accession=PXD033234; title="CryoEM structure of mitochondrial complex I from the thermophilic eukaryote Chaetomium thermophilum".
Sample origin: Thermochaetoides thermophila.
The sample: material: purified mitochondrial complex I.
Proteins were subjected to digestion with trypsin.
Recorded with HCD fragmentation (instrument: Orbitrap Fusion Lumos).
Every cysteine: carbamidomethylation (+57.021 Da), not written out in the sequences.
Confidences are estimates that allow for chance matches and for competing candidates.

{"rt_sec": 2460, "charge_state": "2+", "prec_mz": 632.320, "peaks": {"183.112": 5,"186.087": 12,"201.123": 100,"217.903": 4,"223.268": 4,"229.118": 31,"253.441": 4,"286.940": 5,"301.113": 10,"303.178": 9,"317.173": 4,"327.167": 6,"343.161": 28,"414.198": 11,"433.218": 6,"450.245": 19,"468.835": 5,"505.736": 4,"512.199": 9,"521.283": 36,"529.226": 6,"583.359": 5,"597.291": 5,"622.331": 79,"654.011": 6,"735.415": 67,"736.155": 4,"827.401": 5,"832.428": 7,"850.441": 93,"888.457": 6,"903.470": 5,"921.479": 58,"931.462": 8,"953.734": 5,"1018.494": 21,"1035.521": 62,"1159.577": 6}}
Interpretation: DLNADLTAFQR [firm]
Modifications: none | Formula: C54H86N16O19 | Backbone bonds with an ion: 8 of 10 | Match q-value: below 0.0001 | From protein: V-type proton ATPase subunit a (CTHT_0006730, G0RYH7) | Protein positions: 43-53 | Organism: Chaetomium thermophilum | Residues whose order the peaks leave open: D1-L2, Q10-R11
Ion assignments: 303.18 y2; 450.25 y3; 521.28 y4; 622.33 y5; 735.42 y6; 850.44 y7; 921.48 y8; 1035.52 y9; 229.12 b2; 343.16 b3; 414.20 b4; 529.23 b5; 433.22 y3-NH3; 832.43 y7-H2O; 903.47 y8-H2O; 1018.49 y9-NH3; 512.20 b5-NH3; 201.12 a2; 186.09 internal NA; 301.11 internal NAD